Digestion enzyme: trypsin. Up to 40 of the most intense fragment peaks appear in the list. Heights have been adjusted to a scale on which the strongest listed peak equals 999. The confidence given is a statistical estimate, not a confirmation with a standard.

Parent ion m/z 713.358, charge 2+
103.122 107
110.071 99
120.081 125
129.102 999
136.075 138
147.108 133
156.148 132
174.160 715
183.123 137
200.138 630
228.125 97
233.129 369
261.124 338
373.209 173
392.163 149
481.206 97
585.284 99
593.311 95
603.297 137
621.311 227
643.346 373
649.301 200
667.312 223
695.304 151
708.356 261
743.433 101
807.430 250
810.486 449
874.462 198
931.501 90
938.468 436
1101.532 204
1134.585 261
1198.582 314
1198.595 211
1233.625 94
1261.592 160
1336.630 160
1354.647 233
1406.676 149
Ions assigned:
- y1-H2O+, 129.102
- immonium Y, 136.075
- a2+, 200.138
- internal-PYM, 392.163
- y6+, 708.356
- y7-CH4SO+, 743.433
- y7+, 807.430
- y8+, 938.468
- y9+, 1101.532
- y10-CH4SO+, 1134.585
- y10+, 1198.582
- b11-H2O+, 1261.592
Proposed peptide: NIPYMVSDVM(+15.99)IK 0.90
Modified residues: oxidation on M10; Theoretical neutral mass: 1424.7044 Da; Explained intensity: 41%; Backbone bonds with an ion: 5 of 11